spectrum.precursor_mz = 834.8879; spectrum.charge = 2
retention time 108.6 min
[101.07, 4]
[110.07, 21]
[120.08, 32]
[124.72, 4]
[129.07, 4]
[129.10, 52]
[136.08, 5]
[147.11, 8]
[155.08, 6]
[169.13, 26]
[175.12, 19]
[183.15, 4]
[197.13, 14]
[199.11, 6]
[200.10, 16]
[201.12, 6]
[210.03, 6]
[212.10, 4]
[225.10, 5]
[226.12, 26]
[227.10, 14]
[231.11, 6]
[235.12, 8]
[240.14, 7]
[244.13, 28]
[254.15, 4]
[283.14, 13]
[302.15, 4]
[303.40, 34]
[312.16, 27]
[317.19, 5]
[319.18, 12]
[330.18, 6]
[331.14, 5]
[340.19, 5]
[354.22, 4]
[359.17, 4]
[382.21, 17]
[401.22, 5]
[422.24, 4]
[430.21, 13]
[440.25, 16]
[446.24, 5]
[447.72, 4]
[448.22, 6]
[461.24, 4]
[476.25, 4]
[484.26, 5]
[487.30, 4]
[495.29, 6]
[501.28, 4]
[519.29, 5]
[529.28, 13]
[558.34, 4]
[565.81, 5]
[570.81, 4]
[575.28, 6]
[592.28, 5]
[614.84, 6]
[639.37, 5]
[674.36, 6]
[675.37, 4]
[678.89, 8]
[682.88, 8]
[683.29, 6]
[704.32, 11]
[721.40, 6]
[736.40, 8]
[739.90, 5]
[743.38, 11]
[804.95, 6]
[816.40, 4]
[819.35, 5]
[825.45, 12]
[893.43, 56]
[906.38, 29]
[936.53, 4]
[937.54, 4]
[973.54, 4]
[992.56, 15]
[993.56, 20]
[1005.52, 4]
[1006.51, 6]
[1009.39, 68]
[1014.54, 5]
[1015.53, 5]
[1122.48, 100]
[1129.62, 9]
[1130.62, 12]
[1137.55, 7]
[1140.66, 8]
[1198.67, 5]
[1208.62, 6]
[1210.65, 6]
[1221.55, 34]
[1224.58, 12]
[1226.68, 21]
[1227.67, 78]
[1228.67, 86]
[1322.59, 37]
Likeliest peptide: AGAFTVLCSDEEEAAR
How sure: 99%
Runners-up: none
Modifications: none; Calculated mass: 1667.7461 Da; Share of listed intensity explained: 30%; Stretches of unproven order: A1-G2
Peak labels: 101.07 -> a2, 120.08 -> immonium F, 129.07 -> b2, 175.12 -> y1, 200.10 -> b3, 317.19 -> y3, 430.21 -> b5-H2O, 446.24 -> y4, 448.22 -> b5, 529.28 -> b6-H2O, 575.28 -> y5, 704.32 -> y6, 819.35 -> y7, 906.38 -> y8, 1009.39 -> y9, 1122.48 -> y10, 1221.55 -> y11, 1322.59 -> y12

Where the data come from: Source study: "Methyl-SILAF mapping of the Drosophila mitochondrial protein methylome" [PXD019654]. Sample source (organism): Drosophila melanogaster. Proteins were digested with trypsin. For these spectra the fragmentation method was HCD.